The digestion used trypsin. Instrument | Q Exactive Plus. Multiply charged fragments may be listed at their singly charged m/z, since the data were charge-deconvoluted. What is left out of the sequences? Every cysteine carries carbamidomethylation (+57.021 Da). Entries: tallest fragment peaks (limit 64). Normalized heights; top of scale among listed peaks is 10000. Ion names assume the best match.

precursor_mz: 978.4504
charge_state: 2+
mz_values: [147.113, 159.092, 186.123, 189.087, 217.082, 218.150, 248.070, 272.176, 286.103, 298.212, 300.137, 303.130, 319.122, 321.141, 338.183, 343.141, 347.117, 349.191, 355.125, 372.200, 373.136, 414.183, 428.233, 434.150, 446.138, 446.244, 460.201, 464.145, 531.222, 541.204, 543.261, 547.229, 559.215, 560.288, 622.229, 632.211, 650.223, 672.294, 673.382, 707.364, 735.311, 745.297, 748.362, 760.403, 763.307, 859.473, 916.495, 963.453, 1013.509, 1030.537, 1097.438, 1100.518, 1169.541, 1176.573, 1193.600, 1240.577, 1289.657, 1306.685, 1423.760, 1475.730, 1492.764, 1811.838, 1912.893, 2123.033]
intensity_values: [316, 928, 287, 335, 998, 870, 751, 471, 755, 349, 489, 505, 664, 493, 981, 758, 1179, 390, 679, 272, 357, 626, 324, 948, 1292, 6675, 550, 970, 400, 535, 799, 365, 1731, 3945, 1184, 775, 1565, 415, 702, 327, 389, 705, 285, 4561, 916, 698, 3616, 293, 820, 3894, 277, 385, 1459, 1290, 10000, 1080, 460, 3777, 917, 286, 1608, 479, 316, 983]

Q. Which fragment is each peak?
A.
147.113	y1
218.150	y2
349.191	y3
446.244	y4
560.288	y5
760.403	y7
859.473	y8
916.495	y9
1030.537	y10
1193.600	y11
1306.685	y12
1492.764	y13
217.082	b2
464.145	b4
650.223	b5
763.307	b6
1097.438	b9
428.233	y4-H2O
543.261	y5-NH3
1013.509	y10-NH3
1176.573	y11-NH3
1289.657	y12-NH3
1475.730	y13-NH3
286.103	b3-H2O
446.138	b4-H2O
632.211	b5-H2O
745.297	b6-H2O
189.087	a2
622.229	a5
735.311	a6
248.070	int. SC
300.137	int. PMA
319.122	int. CW-CO
343.141	int. NPM
347.117	int. CW
414.183	int. NPMA
434.150	int. SCW
460.201	int. CWI
159.092	W immonium

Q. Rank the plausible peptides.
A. DTSCWIYNGVSINPMAK, near certain

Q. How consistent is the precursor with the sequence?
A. Expected m/z 978.4531; deviation -2.8 ppm.

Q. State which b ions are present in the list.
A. b2, b4, b5, b6 and b9.